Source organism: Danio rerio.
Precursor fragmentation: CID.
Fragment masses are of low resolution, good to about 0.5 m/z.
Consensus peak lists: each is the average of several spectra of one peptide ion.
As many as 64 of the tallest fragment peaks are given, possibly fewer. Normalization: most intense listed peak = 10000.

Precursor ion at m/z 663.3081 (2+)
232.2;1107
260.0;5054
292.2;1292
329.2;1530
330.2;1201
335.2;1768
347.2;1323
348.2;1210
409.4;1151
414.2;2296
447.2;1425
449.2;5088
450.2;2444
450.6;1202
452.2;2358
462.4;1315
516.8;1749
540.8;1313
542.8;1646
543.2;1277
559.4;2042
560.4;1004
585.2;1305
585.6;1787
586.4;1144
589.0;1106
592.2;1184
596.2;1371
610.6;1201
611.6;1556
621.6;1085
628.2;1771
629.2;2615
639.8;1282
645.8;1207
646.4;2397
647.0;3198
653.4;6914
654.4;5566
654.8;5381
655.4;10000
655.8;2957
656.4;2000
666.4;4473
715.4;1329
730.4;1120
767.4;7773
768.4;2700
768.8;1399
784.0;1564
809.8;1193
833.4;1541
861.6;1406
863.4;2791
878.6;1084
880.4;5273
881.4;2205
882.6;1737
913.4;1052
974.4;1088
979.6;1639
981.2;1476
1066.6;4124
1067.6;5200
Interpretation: C[Carbamidomethyl]VSVLNGFNC[Carbamidomethyl]R [secure]
Bonds covered: 8 of 10 | Residues the ladder does not order: C1-V2, C10-R11
Annotated peaks: 767.4 -> y6, 653.4 -> y5, 654.8 -> prec-H2O²⁺, 880.4 -> y7, 449.2 -> y3, 260.0 -> b2, 1066.6 -> y9, 863.4 -> y7-NH3, 768.4 -> y6 M+1, 881.4 -> y7 M+1, 559.4 -> b5, 335.2 -> y2, 979.6 -> y8, 329.2 -> b3-H2O, 596.2 -> y4, 347.2 -> b3, 730.4 -> b7, 232.2 -> a2, 560.4 -> b5 M+1